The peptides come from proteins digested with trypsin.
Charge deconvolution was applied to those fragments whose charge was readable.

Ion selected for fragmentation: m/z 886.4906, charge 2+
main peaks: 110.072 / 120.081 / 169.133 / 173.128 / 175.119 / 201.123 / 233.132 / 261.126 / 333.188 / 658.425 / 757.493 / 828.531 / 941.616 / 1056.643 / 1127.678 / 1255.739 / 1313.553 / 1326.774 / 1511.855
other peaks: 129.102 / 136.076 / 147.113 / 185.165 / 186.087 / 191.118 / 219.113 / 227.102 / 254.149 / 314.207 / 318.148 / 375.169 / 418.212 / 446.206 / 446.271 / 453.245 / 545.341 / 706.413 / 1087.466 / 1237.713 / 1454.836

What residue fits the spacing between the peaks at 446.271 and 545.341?
Here the gap is 99.070, a match for valine (V) with its residue mass of 99.068.

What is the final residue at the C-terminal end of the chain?
Arginine [R].

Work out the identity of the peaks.
175.119,y1
333.188,y3
446.271,y4
545.341,y5
658.425,y6
757.493,y7
828.531,y8
941.616,y9
1056.643,y10
1127.678,y11
1255.739,y12
1326.774,y13
1454.836,y15
1511.855,y16
261.126,b2
318.148,b3
375.169,b4
446.206,b5
254.149,b3-64
453.245,b6-64
233.132,a2
418.212,a5
173.128,internal IS-28
186.087,internal GGA
201.123,internal IS

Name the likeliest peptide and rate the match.
M[Oxidation]IGGAAQADLAVLVISAR
P(correct): 99%
Runners-up: none

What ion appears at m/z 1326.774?
Ion: y13. m/z: 1326.774. Corresponds to the last 13 residues (AQADLAVLVISAR), charge 1+.

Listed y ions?
y1, y3, y4, y5, y6, y7, y8, y9, y10, y11, y12, y13, y15 and y16.

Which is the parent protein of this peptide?
SFRICE_021089 (SFRICE_021089, A0A2H1WII0, Spodoptera frugiperda), residues 399 to 416 (other genes whose proteins hold it: 2).

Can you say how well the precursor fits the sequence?
The calculated m/z comes out at 886.4904, for an error of +0.2 ppm.